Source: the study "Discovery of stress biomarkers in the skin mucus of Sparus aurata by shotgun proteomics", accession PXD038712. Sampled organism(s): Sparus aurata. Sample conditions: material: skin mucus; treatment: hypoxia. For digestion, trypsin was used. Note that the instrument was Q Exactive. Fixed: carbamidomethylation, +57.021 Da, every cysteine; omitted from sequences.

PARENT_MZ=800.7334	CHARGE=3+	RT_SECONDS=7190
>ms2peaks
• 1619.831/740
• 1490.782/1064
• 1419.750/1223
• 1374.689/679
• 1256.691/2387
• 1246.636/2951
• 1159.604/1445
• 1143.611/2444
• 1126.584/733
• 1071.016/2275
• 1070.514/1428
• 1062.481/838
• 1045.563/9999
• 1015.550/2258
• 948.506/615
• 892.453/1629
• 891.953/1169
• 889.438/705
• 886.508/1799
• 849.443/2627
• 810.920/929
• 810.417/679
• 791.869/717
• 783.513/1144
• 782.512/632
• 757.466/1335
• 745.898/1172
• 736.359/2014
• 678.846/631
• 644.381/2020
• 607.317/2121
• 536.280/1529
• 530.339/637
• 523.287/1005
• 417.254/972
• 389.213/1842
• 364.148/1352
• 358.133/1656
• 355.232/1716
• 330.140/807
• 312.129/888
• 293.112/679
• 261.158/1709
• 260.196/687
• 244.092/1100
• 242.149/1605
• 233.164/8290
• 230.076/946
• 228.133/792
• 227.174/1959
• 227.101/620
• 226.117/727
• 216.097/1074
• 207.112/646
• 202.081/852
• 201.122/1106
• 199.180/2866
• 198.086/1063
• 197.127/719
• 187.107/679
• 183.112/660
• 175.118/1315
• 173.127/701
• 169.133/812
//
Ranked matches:
1. FINDQYEAYLQEEININRK | 99%
Modified residues: none
Elemental formula: C107H162N28O35
Theoretical neutral mass: 2399.1757 Da
Error: +1.1 ppm
Intensity explained: 41%
Cleavages seen: 13 of 18
From protein: Septin 9a (SEPTIN9, A0A671XAH9)
Peak assignments:
a2 233.164
b2 261.158
int(NDQ) 358.133
int(YEA) 364.148
y3 417.254
y4 530.339
y5 644.381
y12++ 745.898
y6 757.466
y13++ 810.417
y13++ 13C 810.920
y7 886.508
y14++ 891.953
y14++ 13C 892.453
y8 1015.550
y17++ 1070.514
y17++ 13C 1071.016
y9-NH3 1126.584
y9 1143.611
y10 1256.691
y11 1419.750
y12 1490.782
y13 1619.831